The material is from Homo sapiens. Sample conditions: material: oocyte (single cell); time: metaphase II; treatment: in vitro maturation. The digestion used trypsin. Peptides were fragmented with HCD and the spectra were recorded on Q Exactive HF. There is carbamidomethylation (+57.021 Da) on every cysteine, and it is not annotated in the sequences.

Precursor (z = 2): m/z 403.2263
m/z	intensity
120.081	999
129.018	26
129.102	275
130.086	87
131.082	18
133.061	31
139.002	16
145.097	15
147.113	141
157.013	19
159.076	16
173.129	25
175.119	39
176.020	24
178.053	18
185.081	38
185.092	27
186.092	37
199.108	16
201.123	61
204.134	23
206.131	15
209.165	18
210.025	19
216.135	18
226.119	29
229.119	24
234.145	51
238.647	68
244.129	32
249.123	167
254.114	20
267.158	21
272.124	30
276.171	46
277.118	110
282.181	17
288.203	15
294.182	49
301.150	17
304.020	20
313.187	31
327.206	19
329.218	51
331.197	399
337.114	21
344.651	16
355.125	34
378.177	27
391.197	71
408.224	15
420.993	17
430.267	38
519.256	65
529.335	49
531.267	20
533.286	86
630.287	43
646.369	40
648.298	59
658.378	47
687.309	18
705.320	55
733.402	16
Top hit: FEVVPSK
Est. probability: 99%
Modified residues: none | Formula: C38H60N8O11 | Error: -0.1 ppm | Backbone bonds with an ion: 6 of 6 | Organism: Homo sapiens
Fragment ions: immonium F = 120.081, y1-H2O = 129.102, y1-NH3 = 130.086, y1 = 147.113, int(PS) = 185.092, int(EV-CO) = 201.123, y2-H2O = 216.135, int(EV) = 229.119, y2 = 234.145, a2 = 249.123, b2 = 277.118, y3-H2O = 313.187, y3 = 331.197, y4 = 430.267, y5 = 529.335, y6 = 658.378